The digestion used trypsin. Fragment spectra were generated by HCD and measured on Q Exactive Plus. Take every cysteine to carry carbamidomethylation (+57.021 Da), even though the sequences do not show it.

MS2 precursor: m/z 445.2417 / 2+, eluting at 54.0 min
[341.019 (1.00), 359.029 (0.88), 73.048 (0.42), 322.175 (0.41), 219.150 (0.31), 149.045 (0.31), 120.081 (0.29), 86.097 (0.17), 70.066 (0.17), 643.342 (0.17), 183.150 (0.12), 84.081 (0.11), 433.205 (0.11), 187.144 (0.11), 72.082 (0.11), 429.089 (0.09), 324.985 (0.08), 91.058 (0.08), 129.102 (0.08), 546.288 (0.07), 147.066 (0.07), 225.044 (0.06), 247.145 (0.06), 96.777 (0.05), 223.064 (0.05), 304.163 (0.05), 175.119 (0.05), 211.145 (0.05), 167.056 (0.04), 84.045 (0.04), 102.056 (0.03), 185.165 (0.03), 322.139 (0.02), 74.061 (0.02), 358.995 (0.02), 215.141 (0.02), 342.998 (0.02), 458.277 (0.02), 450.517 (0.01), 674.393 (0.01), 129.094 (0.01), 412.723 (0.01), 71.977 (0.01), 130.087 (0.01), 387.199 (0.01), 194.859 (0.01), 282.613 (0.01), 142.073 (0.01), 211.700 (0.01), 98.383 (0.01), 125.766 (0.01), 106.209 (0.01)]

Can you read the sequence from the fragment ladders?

The precursor is at m/z 445.2417, its charge is 2+, and its neutral mass is 888.469 Da.

Series: y; read from: C-terminus; start: water plus a proton (19.018):
y1 175.119: +156.101 = R
y2 304.163: +129.044 = E
y3 433.205: +129.042 = E
y4 546.288: +113.083 = L/I
y5 643.342: +97.054 = P
Last y -> MH+ (whole peptide): 246.13 = possibly F + V

That gives [246.13]PLEER; these steps do not settle the rest. Read L as L or I.

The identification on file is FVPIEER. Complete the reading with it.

FV weighs 246.137, for the gap of 246.13.
Whole peptide: calculated 888.471 Da, measured 888.469.

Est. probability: 0.99
Ion assignments:
immonium P	70.07
immonium V	72.08
immonium E-H2O	84.05
immonium L/I	86.10
immonium E	102.06
immonium F	120.08
y1	175.12
a2	219.15
b2	247.15
y2	304.16
y5²⁺	322.18
y3	433.21
y4	546.29
y5	643.34